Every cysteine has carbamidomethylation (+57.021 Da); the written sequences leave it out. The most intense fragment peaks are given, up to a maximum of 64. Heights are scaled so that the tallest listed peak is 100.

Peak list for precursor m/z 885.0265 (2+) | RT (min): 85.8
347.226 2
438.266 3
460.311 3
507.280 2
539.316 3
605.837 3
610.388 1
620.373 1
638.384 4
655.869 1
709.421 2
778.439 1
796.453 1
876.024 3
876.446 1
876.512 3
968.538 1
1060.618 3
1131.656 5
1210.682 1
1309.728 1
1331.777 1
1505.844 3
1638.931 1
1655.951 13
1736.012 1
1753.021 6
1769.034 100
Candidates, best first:
- IPLNTVASATELVITVK | near certain, 99%
Modified residues: none
Chemical formula: C80H141N19O25
Monoisotopic mass: 1768.0346 Da
Bond coverage: 9 of 16
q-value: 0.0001
Residues the ladder does not order: P2-N4, A9-T10, E11-V13, T15-K17
Peak assignments:
347.226 2 y3
438.266 3 b4
460.311 3 y4
507.280 2 ?
539.316 3 b5
605.837 3 ?
610.388 1 a6
620.373 1 b6-H2O
638.384 4 b6
655.869 1 ?
709.421 2 b7
778.439 1 b8-H2O
796.453 1 b8
876.024 3 ?
876.446 1 ?
876.512 3 p-NH3++
968.538 1 b10
1060.618 3 y10
1131.656 5 y11
1210.682 1 ?
1309.728 1 b13
1331.777 1 y13
1505.844 3 b15-H2O
1638.931 1 y16-NH3
1655.951 13 y16
1736.012 1 ?
1753.021 6 ?
1769.034 100 p

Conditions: Proteolysis was carried out with trypsin. The instrument used was timsTOF Pro.